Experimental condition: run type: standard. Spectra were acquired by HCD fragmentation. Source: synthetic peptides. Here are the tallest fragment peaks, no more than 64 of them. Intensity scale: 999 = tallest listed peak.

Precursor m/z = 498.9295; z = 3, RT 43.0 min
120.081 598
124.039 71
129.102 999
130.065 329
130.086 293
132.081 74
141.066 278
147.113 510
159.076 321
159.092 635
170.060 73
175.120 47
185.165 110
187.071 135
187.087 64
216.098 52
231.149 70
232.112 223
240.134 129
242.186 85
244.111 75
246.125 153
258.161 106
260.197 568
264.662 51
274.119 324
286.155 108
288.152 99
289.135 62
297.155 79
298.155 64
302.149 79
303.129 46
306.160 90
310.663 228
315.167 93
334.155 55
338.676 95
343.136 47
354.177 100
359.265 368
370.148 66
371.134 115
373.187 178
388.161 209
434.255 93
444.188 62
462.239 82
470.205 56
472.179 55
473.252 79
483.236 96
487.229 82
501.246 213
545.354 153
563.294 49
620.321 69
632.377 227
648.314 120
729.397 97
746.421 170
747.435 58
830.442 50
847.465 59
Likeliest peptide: GEKWFTNSWVLK [99%]
Modified residues: none
Bond coverage: 9 of 11
Observed mass: 1493.767 Da
Stretches of unproven order: G1-E2, S8-W9
Ion assignments: 120.081 is imm F; 129.102 is y1-H2O; 130.086 is y1-NH3; 147.113 is y1; 159.076 is a2; 159.092 is imm W; 187.071 is b2; 216.098 is internal-TN; 242.186 is y2-H2O; 246.125 is internal-SW-CO; 258.161 is internal-WV-CO; 260.197 is y2; 264.662 is y4-NH3²⁺; 274.119 is internal-SW; 286.155 is internal-WV; 297.155 is b3-H2O; 303.129 is internal-TNS; 306.160 is internal-WF-CO; 315.167 is b3; 334.155 is internal-WF; 359.265 is y3; 370.148 is internal-NSW-H2O; 373.187 is internal-SWV; 388.161 is internal-NSW; 473.252 is a4; 483.236 is b4-H2O; 487.229 is internal-NSWV; 501.246 is b4; 563.294 is internal-KWFT; 620.321 is a5; 632.377 is y5; 648.314 is b5; 729.397 is y6-NH3; 746.421 is y6; 830.442 is y7-NH3; 847.465 is y7